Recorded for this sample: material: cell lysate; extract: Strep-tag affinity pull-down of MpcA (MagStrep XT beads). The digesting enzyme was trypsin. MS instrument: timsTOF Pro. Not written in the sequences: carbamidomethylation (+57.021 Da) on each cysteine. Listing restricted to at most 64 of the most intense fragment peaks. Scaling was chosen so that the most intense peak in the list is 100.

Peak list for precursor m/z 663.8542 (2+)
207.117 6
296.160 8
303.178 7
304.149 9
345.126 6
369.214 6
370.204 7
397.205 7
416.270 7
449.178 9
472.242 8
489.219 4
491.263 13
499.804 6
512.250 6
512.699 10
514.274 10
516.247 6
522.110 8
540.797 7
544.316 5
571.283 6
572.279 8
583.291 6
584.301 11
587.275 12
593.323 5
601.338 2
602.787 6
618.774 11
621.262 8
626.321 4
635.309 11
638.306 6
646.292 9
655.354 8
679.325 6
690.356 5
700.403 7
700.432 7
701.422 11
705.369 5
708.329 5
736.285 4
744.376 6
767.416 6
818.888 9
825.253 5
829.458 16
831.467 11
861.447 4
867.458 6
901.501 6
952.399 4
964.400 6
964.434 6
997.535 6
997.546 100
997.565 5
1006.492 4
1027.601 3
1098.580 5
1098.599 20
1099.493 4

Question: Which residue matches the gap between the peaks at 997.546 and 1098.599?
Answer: Difference 101.053, in line with threonine (T) (residue mass 101.048).

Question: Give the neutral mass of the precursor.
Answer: 1325.694 Da. Working: subtract the proton mass 1.00728 from the m/z, then multiply by 2.

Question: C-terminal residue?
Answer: It is arginine (R).

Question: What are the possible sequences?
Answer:
#1 DLTPAEVGQIAGR	secure

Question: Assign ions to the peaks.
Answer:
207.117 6 n/a
296.160 8 n/a
303.178 7 y3
304.149 9 n/a
345.126 6 n/a
369.214 6 n/a
370.204 7 n/a
397.205 7 n/a
416.270 7 y4
449.178 9 n/a
472.242 8 n/a
489.219 4 n/a
491.263 13 n/a
499.804 6 n/a
512.250 6 n/a
512.699 10 n/a
514.274 10 n/a
516.247 6 n/a
522.110 8 n/a
540.797 7 y11-H2O(2+)
544.316 5 y5
571.283 6 n/a
572.279 8 n/a
583.291 6 n/a
584.301 11 n/a
587.275 12 n/a
593.323 5 n/a
601.338 2 y6
602.787 6 n/a
618.774 11 n/a
621.262 8 n/a
626.321 4 n/a
635.309 11 n/a
638.306 6 n/a
646.292 9 n/a
655.354 8 p-NH3(2+)
679.325 6 n/a
690.356 5 n/a
700.403 7 y7
700.432 7 n/a
701.422 11 n/a
705.369 5 n/a
708.329 5 n/a
736.285 4 n/a
744.376 6 n/a
767.416 6 n/a
818.888 9 n/a
825.253 5 n/a
829.458 16 y8
831.467 11 n/a
861.447 4 n/a
867.458 6 n/a
901.501 6 n/a
952.399 4 n/a
964.400 6 n/a
964.434 6 n/a
997.535 6 n/a
997.546 100 y10
997.565 5 n/a
1006.492 4 n/a
1027.601 3 n/a
1098.580 5 n/a
1098.599 20 y11
1099.493 4 n/a

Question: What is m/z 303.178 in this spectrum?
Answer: You are looking at y3 at m/z 303.178, which corresponds to the last 3 residues (AGR), charge 1+.

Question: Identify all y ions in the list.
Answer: y3, y4, y5, y6, y7, y8, y10 and y11.